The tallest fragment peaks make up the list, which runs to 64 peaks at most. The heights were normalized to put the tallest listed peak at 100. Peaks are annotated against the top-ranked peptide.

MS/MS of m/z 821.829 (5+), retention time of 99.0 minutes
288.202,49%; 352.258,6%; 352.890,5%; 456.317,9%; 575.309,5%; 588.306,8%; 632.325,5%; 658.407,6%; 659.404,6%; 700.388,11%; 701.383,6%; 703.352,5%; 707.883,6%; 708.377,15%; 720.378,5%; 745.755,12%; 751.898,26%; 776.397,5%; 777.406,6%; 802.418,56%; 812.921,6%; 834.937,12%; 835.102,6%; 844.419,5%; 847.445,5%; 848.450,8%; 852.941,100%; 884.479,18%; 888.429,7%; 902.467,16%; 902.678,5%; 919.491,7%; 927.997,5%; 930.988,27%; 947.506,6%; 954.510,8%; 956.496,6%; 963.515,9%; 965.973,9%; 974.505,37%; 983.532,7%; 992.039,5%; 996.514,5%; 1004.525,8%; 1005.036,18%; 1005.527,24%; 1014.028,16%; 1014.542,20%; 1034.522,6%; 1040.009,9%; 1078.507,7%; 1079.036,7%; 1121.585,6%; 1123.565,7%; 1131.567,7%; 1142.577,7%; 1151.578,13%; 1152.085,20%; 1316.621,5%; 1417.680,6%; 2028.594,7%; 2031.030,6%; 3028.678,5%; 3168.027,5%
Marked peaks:
ion	m/z
y2	288.20
y5	588.31
y6	701.38
y9	983.53
y12^2	700.39
y13^2	751.90
y14^2	802.42
y15^2	852.94
y16^2	902.47
y17^2	930.99
y18^2	974.51
y19^2	1040.01
b4	456.32
b6	658.41
b15^2	834.94
b16^2	884.48
b17^2	928.00
b18^2	963.52
b19^2	1014.03
b22^2	1151.58
y15-NH3^2	844.42
y18-NH3^2	965.97
b17-NH3^2	919.49
b18-H2O^2	954.51
b19-H2O^2	1005.04
b19-NH3^2	1005.53
b22-H2O^2	1142.58
b22^2+i	1152.09
Proposed sequence: TLKLTTPTYGDLNHLVSATMSGVTTCLRFPGQLNADLR [very likely]
Formula: C179H294N50O56S2 | Calculated monoisotopic mass: 4104.1136 Da | Matched intensity: 69% | Bond coverage: 18 of 37 | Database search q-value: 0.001 | Observed mass: 4104.109 Da | Order not shown by the fragments: T1-L4, P7-L15, L27-F29, P30-Q32, N34-D36, L37-R38

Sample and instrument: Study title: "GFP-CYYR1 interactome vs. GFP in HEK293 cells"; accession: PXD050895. The material is from Homo sapiens. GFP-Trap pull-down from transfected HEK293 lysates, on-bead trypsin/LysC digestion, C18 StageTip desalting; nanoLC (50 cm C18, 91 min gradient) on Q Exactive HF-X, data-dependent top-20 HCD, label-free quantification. Sample conditions: strain: HEK293; material: cell lysate; extract: GFP-Trap affinity pull-down. Digested with trypsin. Note that the data were acquired on Q Exactive HF-X with HCD fragmentation.